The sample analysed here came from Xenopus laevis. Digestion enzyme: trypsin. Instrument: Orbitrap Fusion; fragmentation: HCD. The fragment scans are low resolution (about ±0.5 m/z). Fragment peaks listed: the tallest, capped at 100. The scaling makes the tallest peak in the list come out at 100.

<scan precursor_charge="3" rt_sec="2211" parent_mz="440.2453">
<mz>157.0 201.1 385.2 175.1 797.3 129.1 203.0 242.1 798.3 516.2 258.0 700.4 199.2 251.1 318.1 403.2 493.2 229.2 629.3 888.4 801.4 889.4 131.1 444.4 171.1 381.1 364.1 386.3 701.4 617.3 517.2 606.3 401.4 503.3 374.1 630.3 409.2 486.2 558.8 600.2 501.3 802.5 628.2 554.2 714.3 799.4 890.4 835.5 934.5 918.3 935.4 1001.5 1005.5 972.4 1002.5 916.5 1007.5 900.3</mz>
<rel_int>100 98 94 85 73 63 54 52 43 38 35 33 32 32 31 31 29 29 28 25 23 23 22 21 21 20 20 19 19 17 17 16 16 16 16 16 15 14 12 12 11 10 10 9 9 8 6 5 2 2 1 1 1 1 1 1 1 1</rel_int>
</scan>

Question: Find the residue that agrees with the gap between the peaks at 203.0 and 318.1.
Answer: The two peaks differ by 115.1; this matches aspartate (D), residue mass 115.0.

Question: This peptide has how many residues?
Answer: 12 amino acid residues.

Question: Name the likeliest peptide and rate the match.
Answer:
1. SDDLSTAILKQK: very high

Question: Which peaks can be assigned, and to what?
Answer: 403.2 [y3+] | 516.2 [y4+] | 629.3 [y5+] | 700.4 [y6+] | 801.4 [y7+] | 401.4 [y7++] | 888.4 [y8+] | 1001.5 [y9+] | 501.3 [y9++] | 558.8 [y10++] | 203.0 [b2+] | 318.1 [b3+] | 129.1 [y1-H2O+] | 385.2 [y3-H2O+] | 175.1 [a2+] | 386.3 [y3-H2O+ isotope] | 517.2 [y4+ isotope] | 701.4 [y6+ isotope] | 802.5 [y7+ isotope]

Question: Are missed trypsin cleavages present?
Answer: Number missed: 1, directly after K10.

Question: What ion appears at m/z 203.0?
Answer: The peak at m/z 203.0 comes from b2+, that is, the first 2 residues (SD), charge 1+.